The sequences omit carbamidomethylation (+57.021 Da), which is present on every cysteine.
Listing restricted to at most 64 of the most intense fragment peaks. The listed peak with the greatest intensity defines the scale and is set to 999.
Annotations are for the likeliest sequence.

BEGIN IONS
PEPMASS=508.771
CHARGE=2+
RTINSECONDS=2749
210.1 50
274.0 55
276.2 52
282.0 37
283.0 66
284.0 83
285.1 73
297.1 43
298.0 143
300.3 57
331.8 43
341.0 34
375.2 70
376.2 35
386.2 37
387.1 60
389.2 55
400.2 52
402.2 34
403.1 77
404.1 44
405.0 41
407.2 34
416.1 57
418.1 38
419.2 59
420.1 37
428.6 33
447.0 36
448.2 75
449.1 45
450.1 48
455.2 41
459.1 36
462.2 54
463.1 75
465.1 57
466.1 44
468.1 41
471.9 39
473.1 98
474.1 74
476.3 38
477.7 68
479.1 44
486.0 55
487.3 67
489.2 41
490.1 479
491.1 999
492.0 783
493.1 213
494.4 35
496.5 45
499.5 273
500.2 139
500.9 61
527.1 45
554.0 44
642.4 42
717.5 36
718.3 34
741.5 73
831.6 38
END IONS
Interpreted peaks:
y2 +TR 276.2
y3 +V 375.2
y6 +NEV 717.5
b3 +(fo)-SAI 300.3
b6 +NEV 642.4
b7 +V 741.5
precursor-18^2 499.5
Candidate: (fo)-SAINEVVTR
How sure: 0.25
Alternative assignments: none

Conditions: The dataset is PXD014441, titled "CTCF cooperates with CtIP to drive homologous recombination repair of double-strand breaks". Source organism: Homo sapiens. Protein digestion was performed with trypsin. Instrument: Orbitrap Fusion Lumos (fragmentation by CID). The fragment scans are low resolution (about ±0.5 m/z).